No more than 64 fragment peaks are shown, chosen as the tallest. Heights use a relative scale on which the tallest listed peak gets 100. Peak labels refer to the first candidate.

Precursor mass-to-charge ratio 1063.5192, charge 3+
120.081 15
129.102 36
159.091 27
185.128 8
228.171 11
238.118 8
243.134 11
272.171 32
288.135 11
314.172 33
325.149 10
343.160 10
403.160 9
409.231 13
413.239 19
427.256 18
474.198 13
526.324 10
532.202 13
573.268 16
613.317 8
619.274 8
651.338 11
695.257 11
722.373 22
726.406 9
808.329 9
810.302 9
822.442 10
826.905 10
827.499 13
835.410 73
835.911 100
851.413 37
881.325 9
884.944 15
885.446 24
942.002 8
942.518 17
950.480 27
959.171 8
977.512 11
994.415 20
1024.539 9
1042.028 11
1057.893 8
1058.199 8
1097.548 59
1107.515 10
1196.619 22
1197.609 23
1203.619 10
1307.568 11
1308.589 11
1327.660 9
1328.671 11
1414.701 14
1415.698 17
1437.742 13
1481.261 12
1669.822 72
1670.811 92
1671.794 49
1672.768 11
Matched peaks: imm. F at 120.081, imm. W at 159.091, int(AL) at 185.128, int(LE) at 243.134, y(2) at 272.171, b(2) at 288.135, int(LEA) at 314.172, int(PSAS) at 343.160, b(3) at 403.160, y(3) at 409.231, int(DALL) at 413.239, int(ALLE) at 427.256, b(4) at 532.202, int(PSASMV) at 573.268, y(5) at 651.338, b(5) at 695.257, y(6) at 722.373, b(6) at 810.302, y(15)-NH3++ at 826.905, y(15)++ at 835.410, y(15)++ isotope at 835.911, y(7) at 851.413, b(7) at 881.325, y(16)++ at 884.944, y(16)++ isotope at 885.446, y(8) at 950.480, b(8) at 994.415, y(9) at 1097.548, b(9) at 1107.515, y(10) at 1196.619, b(11) at 1307.568, y(11) at 1327.660, y(11) isotope at 1328.671, y(12) at 1414.701, y(12) isotope at 1415.698, y(15) at 1669.822, y(15) isotope at 1670.811
Candidate: WTDEYDALLEALVPSASMVFVEANQHPR
Reliability: 99%
Lower-ranked matches: none in contention
Modifications: none
Formula: C143H214N36O45S
Theoretical neutral mass: 3187.5284 Da
Bonds covered: 21 of 27
Observed mass: 3187.536 Da
Order not shown by the fragments: W1-T2, E10-A11, P14-A16, N24-Q25, P27-R28

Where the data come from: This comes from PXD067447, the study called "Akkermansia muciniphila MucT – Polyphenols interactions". The sample was obtained from Akkermansia muciniphila ATCC BAA-835. Conditions of this sample: strain: MucT (ATCC BAA-835); material: cells; medium: basal medium; treatment: vehicle control; time: 21 h. Protease: trypsin. The peptide ions were fragmented by HCD; the mass spectrometer was Orbitrap Exploris 480.